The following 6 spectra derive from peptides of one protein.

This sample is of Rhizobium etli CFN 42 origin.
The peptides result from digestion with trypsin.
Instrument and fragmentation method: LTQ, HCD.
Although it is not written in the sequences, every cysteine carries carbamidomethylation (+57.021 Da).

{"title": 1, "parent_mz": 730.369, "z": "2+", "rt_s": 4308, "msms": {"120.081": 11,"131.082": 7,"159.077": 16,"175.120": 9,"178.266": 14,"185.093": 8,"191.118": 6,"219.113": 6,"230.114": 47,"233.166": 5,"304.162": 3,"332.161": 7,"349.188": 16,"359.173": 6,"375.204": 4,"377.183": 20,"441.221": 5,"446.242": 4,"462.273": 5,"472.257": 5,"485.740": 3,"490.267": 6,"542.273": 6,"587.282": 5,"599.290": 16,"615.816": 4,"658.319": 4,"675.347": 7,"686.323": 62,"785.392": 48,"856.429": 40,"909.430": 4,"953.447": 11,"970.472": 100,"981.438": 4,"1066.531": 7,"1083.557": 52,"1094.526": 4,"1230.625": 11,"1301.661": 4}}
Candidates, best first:
#1 SAAFLNAVSGTHER (99%)
What each peak is: 970.472 (y9) | 686.323 (y6) | 1083.557 (y10) | 785.392 (y7) | 230.114 (b3) | 856.429 (y8) | 377.183 (b4) | 349.188 (a4) | 159.077 (b2) | 599.290 (y5) | 1230.625 (y11) | 120.081 (immonium F) | 953.447 (y9-NH3) | 175.120 (y1) | 131.082 (a2) | 1066.531 (y10-NH3) | 675.347 (b7) | 191.118 (int(AF-CO)) | 490.267 (b5) | 219.113 (int(AF)) | 542.273 (y4) | 359.173 (b4-H2O) | 462.273 (a5) | 587.282 (b6-NH3) | 441.221 (y3) | 472.257 (b5-H2O) | 1301.661 (y12) | 446.242 (int(AFLN)) | 658.319 (b7-NH3) | 615.816 (y11^2) | 375.204 (int(FLN)) | 304.162 (y2) | 485.740 (y9^2)

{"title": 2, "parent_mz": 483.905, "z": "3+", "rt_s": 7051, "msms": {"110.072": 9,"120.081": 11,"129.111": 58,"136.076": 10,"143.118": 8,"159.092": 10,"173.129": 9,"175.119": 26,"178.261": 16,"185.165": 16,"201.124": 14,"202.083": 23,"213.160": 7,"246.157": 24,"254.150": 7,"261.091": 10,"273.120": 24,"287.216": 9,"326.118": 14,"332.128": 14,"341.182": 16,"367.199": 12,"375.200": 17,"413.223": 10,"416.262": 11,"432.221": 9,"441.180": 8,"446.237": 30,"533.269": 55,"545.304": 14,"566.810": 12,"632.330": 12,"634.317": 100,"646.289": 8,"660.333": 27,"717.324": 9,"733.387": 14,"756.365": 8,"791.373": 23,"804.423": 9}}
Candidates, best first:
#1 SNAIMEAVTSAEAR (99%)
What each peak is: 634.317 (y6) | 533.269 (y5) | 446.237 (y4) | 175.119 (y1) | 246.157 (y2) | 273.120 (b3) | 202.083 (b2) | 375.200 (y3) | 733.387 (y7) | 332.128 (int(MEA)) | 201.124 (int(VT)) | 367.199 (y7^2) | 261.091 (int(ME)) | 804.423 (y8) | 173.129 (int(VT-CO)) | 717.324 (b7) | 646.289 (b6)

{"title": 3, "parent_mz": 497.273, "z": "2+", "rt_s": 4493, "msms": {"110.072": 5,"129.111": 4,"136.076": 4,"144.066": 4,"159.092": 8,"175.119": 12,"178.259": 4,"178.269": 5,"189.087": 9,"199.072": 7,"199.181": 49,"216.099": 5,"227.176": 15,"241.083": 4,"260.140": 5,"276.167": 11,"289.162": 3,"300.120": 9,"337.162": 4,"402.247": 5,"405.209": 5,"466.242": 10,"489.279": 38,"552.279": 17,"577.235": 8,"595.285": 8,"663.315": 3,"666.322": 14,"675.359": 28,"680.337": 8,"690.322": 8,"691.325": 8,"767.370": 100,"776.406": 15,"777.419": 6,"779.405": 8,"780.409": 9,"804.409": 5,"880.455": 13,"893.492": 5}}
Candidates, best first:
#1 LLSQFETR (99%)
What each peak is: 767.370 (y6) | 199.181 (a2) | 552.279 (y4) | 227.176 (b2) | 880.455 (y7) | 175.119 (y1) | 276.167 (y2) | 680.337 (y5) | 216.099 (int(SQ)) | 405.209 (y3) | 663.315 (y5-NH3)

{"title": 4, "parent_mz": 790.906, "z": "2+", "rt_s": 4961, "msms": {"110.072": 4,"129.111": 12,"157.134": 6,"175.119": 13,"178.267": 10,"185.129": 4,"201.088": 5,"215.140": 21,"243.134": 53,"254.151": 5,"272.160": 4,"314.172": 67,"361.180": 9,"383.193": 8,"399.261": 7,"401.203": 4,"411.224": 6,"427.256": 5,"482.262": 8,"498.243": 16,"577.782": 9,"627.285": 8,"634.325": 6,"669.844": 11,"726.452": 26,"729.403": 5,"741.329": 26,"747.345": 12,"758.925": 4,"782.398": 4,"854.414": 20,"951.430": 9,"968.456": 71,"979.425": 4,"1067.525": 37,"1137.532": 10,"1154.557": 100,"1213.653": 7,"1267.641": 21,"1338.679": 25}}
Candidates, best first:
#1 LEALSVNLNEHGER (99%)
What each peak is: 1154.557 (y10) | 968.456 (y8) | 314.172 (b3) | 243.134 (b2) | 1067.525 (y9) | 741.329 (y6) | 1338.679 (y12) | 215.140 (a2) | 1267.641 (y11) | 854.414 (y7) | 498.243 (y4) | 175.119 (y1) | 669.844 (y12^2) | 1137.532 (y10-NH3) | 361.180 (y3) | 577.782 (y10^2) | 951.430 (y8-NH3) | 627.285 (y5) | 399.261 (a4) | 157.134 (int(AL-CO)) | 634.325 (y11^2) | 201.088 (int(EA)) | 427.256 (b4) | 254.151 (int(ALS-H2O)) | 401.203 (int(EALS)) | 185.129 (int(AL)) | 272.160 (int(ALS)) | 782.398 (p-NH3^2) | 110.072 (immonium H)

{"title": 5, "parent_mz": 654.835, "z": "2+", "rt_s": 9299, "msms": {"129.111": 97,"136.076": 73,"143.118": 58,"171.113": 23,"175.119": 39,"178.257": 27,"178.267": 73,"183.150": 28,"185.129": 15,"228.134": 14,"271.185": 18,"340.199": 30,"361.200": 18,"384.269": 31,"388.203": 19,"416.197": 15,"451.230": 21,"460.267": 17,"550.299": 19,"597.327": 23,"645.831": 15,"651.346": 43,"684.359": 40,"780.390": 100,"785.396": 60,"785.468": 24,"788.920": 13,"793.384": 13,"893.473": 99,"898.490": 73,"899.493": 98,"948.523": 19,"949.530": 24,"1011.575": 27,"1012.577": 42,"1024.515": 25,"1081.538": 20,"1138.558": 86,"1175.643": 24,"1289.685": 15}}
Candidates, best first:
#1 GLGGMIETVFER (99%)
What each peak is: 780.390 (y6) | 893.473 (y7) | 1138.558 (y10) | 143.118 (a2) | 651.346 (y5) | 175.119 (y1) | 1024.515 (y8) | 171.113 (b2) | 451.230 (y3) | 1081.538 (y9) | 388.203 (a5) | 550.299 (y4) | 645.831 (p-H2O^2) | 416.197 (b5) | 228.134 (b3)

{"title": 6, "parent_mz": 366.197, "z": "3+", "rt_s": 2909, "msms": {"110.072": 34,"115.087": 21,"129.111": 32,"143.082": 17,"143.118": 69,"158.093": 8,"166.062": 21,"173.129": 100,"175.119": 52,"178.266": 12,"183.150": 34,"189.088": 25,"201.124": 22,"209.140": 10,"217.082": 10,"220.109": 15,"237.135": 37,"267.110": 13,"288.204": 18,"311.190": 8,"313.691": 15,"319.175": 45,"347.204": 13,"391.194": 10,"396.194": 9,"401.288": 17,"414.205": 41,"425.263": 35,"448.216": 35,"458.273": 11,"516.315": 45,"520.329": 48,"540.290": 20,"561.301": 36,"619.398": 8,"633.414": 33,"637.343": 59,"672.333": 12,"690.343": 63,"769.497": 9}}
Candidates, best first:
#1 GLVHELGSER (99%)
What each peak is: 143.118 (a2) | 690.343 (y6) | 175.119 (y1) | 414.205 (y7^2) | 561.301 (y5) | 448.216 (y4) | 110.072 (immonium H) | 672.333 (y6-H2O) | 391.194 (y3) | 158.093 (y1-NH3)

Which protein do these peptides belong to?
Hypothetical conserved protein (RHE_CH02340, Q2K7R6).